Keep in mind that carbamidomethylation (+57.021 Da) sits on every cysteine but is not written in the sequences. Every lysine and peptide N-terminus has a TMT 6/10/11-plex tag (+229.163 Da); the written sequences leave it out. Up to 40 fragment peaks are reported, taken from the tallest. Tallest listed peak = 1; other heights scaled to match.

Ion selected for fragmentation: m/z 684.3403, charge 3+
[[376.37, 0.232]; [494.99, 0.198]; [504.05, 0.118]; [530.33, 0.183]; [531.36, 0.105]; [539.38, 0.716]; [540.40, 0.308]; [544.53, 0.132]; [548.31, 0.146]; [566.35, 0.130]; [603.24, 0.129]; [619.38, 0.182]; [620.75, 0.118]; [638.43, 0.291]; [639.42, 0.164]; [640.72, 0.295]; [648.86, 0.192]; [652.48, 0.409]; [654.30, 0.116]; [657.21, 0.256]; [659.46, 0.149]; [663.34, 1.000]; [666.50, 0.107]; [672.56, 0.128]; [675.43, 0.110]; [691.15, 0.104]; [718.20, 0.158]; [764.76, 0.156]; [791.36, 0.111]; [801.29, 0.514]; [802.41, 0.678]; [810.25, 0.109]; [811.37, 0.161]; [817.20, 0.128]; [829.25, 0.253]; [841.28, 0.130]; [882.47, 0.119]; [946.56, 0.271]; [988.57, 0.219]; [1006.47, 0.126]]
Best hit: ILYN[Deamidated]GQSVEVDGHSM[Oxidation]R 0.80
Neutral mass: 2049.999 Da
Marked peaks: 946.56 (y8), 988.57 (b7-H2O), 619.38 (b3), 718.20 (y6), 659.46 (y12^2), 544.53 (b8-H2O^2), 603.24 (y5), 817.20 (y7), 1006.47 (b7), 791.36 (b5)

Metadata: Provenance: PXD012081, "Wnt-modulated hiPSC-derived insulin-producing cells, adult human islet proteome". The sample under study is from Homo sapiens. Sample details: run type: fraction series; material: hiPSC-derived pancreatic endocrine cells and adult pancreatic islets (mixed in TMT pool); extract: basic pH reversed-phase peptide fraction. Proteolytic enzyme: trypsin. These are CID spectra acquired on Orbitrap Fusion. Low-resolution MS/MS; allow 0.5 m/z on fragment masses.